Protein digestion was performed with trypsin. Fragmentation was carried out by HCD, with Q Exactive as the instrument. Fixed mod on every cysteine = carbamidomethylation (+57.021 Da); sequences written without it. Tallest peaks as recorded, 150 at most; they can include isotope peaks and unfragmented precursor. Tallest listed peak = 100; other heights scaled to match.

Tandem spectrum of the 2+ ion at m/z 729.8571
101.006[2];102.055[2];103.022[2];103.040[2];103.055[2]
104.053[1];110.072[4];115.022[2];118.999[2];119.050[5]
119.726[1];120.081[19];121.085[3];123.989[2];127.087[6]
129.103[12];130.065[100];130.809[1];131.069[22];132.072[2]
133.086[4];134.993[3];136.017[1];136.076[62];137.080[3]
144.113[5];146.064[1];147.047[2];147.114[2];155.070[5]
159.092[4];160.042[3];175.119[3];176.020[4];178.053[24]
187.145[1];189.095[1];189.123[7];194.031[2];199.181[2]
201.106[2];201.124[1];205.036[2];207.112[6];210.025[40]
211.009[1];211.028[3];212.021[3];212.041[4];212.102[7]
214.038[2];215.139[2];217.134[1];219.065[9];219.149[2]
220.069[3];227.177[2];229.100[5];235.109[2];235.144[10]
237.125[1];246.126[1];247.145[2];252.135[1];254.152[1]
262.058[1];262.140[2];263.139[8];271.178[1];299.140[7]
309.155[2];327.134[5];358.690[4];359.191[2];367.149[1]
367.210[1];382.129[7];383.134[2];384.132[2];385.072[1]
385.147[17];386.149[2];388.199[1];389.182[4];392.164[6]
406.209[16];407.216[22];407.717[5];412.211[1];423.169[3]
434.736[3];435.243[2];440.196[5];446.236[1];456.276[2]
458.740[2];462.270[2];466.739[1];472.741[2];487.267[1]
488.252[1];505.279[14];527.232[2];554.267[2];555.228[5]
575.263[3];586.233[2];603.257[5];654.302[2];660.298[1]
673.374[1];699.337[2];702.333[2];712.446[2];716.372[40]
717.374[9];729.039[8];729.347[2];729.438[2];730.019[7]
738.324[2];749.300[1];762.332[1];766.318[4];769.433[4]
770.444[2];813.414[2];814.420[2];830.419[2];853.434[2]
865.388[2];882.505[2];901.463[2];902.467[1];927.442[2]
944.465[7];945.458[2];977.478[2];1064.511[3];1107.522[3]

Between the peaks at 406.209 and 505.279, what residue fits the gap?
A residue mass of 99.068, that of valine (V), matches the observed gap of 99.070.

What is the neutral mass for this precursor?
1457.700 Da, from (m/z − 1.00728) × 2.

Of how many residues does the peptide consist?
Peptide length = 12 residues.

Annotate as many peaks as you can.
136.076 immonium Y; 716.372 b6; 407.216 b7++; 120.081 immonium F; 406.209 b3; 505.279 b4; 717.374 b6 isotope; 189.123 y2; 944.465 b8; 392.164 internal-PMY; 603.257 internal-PNPMY; 407.717 b7++ isotope; 440.196 internal-PNPM; 555.228 internal-PMYY; 766.318 internal-PNPMYY; 358.690 b6++; 389.182 b3-NH3; 137.080 immonium Y isotope; 121.085 immonium F isotope; 1107.522 b9; 472.741 b8++; 699.337 b6-NH3; 813.414 b7; 927.442 b8-NH3; 814.420 b7 isotope; 309.155 internal-PNP; 554.267 b9++; 359.191 b6++ isotope; 487.267 b4-H2O; 488.252 b4-NH3; 388.199 b3-H2O; 104.053 immonium M

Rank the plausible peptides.
[+43.0058]-SFKVPNPMYYVA
Match confidence: 0.90
Runners-up: none found

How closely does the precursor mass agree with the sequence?
The calculated value is m/z 729.8579, and the resulting error is -1.1 ppm.

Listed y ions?
y2.

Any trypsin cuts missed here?
1 altogether: after K3.

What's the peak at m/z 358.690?
For m/z 358.690, the assignment is b6++: the first 6 residues (SFKVPN), charge 2+.